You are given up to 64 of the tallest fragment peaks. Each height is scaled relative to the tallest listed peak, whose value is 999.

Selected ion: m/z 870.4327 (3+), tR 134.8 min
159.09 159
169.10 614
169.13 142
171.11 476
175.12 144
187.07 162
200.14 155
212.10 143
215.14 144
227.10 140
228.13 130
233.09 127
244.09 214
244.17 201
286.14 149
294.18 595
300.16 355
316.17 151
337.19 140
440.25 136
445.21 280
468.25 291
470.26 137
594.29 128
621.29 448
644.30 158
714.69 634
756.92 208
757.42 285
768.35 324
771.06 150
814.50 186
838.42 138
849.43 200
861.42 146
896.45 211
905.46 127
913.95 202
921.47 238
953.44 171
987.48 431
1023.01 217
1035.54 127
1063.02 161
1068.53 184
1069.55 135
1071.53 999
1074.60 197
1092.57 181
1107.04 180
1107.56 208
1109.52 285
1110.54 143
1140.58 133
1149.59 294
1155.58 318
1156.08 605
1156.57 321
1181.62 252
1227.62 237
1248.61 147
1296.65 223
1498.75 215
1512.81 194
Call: LGEPAPAFEAQTTFGPVKFPDDFK
Confidence: very strong
Mods: none
Molecular formula: C123H177N27O36
Mass error: -3.3 ppm
Matched intensity: 59%
Cleavages seen: 17 of 23
Ions assigned: 294.18: y(2)+, 621.29: y(5)+, 768.35: y(6)+, 896.45: y(7)+, 1092.57: y(9)+, 1149.59: y(10)+, 1296.65: y(11)+, 1498.75: y(13)+, 849.43: y(15)++, 913.95: y(16)++, 987.48: y(17)++, 1023.01: y(18)++, 1071.53: y(19)++, 1107.04: y(20)++, 1155.58: y(21)++, 1248.61: y(23)++, 171.11: b(2)+, 300.16: b(3)+, 468.25: b(5)+, 921.47: b(18)++, 1063.02: y(19)-NH3++, 440.25: a(5)+, 169.10: internal-PA, 187.07: internal-GE, 227.10: internal-EP, 316.17: internal-PAF, 337.19: internal-PAPA, 445.21: internal-PAFE, 644.30: internal-PAFEAQ, 1156.08: y(21)++ 13C

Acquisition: Sample: Aquifex aeolicus. The digestion used trypsin. Spectra from Q Exactive, fragmentation method HCD.